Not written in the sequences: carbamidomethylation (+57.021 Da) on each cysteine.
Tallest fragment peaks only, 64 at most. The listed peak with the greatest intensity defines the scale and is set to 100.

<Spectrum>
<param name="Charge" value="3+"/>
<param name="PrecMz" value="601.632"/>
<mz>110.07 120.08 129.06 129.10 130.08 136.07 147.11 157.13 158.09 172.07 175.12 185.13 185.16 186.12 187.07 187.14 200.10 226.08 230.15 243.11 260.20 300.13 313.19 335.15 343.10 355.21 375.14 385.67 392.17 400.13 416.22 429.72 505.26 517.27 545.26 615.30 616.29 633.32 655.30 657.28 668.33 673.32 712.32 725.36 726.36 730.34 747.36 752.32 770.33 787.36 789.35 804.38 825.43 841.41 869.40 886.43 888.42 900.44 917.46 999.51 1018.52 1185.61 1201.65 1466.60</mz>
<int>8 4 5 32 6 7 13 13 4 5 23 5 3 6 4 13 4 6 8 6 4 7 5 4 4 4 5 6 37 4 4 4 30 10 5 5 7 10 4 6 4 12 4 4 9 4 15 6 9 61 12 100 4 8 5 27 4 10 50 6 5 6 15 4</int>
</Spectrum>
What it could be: {"TKGEEQNVIGNQLGCR": 0.99}
Bonds covered: 13 of 15; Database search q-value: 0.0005; Observed mass: 1801.874 Da; Stretches of unproven order: T1-K2, G3-E4
Peak assignments: 175.12 = y1 | 335.15 = y2 | 392.17 = y3 | 505.26 = y4 | 633.32 = y5 | 747.36 = y6 | 804.38 = y7 | 917.46 = y8 | 230.15 = b2 | 416.22 = b4 | 545.26 = b5 | 673.32 = b6 | 787.36 = b7 | 886.43 = b8 | 999.51 = b9 | 158.09 = y1-NH3 | 375.14 = y3-NH3 | 616.29 = y5-NH3 | 900.44 = y8-NH3 | 655.30 = b6-H2O | 770.33 = b7-NH3 | 385.67 = b7-NH3(2+) | 869.40 = b8-NH3 | 726.36 = b14-NH3(2+) | 517.27 = a5 | 172.07 = int. GN | 186.12 = int. KG | 187.07 = int. GE | 243.11 = int. QN | 300.13 = int. GNQ

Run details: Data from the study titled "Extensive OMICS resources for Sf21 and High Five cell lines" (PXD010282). Species listed for the study: Spodoptera frugiperda and Trichoplusia ni. Recorded for this sample: strain: Sf21; material: cells; extract: tryptic peptides, high pH reversed-phase prefractionated; method: MaxQuant Andromeda peak list, HCD FTMS. Proteins were proteolysed with trypsin. Fragments with a clear isotope pattern were recalculated as singly charged ions.